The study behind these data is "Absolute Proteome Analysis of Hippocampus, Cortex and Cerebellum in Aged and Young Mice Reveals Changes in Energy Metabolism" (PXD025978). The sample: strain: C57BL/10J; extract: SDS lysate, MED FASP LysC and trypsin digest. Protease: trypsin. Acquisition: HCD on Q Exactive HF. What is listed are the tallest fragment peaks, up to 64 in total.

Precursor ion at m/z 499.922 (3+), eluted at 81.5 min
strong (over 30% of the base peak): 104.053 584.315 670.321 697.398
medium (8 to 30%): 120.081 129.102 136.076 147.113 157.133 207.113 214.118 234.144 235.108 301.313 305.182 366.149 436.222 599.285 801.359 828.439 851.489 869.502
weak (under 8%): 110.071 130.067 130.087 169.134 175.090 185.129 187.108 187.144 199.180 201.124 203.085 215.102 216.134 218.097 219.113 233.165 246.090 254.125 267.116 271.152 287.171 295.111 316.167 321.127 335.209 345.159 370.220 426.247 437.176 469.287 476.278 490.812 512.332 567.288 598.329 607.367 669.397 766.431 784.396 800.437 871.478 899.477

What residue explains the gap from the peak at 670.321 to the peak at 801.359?
It works out to 131.038, which fits methionine (M) (residue mass 131.040).

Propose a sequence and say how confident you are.
NRVVDLMAYMASK - near certain, 99%

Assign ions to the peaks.
104.053: imm M | 129.102: y1-H2O+ | 130.087: y1-NH3+ | 136.076: imm Y | 147.113: y1+ | 175.090: int MA-CO | 187.108: int VD-CO | 203.085: int MA | 207.113: int AY-CO | 215.102: int VD | 216.134: y2-H2O+ | 234.144: y2+ | 235.108: int AY | 254.125: b2-NH3+ | 267.116: int YM-CO | 271.152: b2+ | 287.171: y3-H2O+ | 295.111: int YM | 305.182: y3+ | 316.167: int LMA | 366.149: int MAY | 370.220: b3+ | 436.222: y4+ | 469.287: b4+ | 567.288: b5-NH3+ | 584.315: b5+ | 599.285: y5+ | 670.321: y6+ | 697.398: b6+ | 801.359: y7+ | 828.439: b7+ | 871.478: a8+ | 899.477: b8+

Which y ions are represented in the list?
y1, y2, y3, y4, y5, y6 and y7.

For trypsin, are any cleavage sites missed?
Count: 1. Location: after R2.

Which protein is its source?
Glyceraldehyde-3-phosphate dehydrogenase (Gapdh, P16858), residues 320 to 332; the same sequence is also encoded elsewhere (other genes: 3).